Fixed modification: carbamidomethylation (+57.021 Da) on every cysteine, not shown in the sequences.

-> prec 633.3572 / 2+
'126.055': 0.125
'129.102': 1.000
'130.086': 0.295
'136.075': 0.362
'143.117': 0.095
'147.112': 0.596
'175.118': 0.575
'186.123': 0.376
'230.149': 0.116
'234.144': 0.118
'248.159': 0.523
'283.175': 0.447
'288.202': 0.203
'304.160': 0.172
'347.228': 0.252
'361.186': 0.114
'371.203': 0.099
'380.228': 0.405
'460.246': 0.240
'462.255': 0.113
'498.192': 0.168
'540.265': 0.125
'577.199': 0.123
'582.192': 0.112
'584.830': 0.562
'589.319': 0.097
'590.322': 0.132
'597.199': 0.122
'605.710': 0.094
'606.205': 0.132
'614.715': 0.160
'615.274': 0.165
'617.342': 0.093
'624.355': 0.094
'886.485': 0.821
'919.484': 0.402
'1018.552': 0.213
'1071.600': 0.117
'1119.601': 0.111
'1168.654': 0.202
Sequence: PPGKPEVVDVTK
Probability: 0.99
Mods: none | Theoretical neutral mass: 1264.7027 Da | Mass error: -2.3 ppm | Matched intensity: 68% | Cleavages seen: 7 of 11 | Protein match: Titin (Ttn, A2ASS6) | Residues whose order the peaks leave open: G3-K4, P5-V8
Fragment assignments: y1-H2O+ (129.10), y1-NH3+ (130.09), y1+ (147.11), int(GK) (186.12), y2-H2O+ (230.15), y2+ (248.16), int(PGK) (283.18), y3+ (347.23), b4+ (380.23), b9++ (460.25), y4+ (462.26), int(PEVVD) (540.27), y11++ (584.83), precursor-H2O++ (624.36), y8+ (886.49), b9+ (919.48), b10+ (1018.55), y10+ (1071.60), b11+ (1119.60), y11+ (1168.65)

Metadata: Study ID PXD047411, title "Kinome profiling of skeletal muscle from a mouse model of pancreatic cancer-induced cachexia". Species of origin: Mus musculus. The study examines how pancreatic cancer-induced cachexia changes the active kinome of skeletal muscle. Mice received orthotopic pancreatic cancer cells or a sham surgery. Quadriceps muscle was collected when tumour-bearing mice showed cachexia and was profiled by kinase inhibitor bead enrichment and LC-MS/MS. Experimental condition: strain: C57BL/6J; material: quadriceps muscle; extract: multiplexed kinase inhibitor bead enrichment. The proteins underwent trypsin digestion. Spectra were recorded on Q Exactive HF using HCD fragmentation.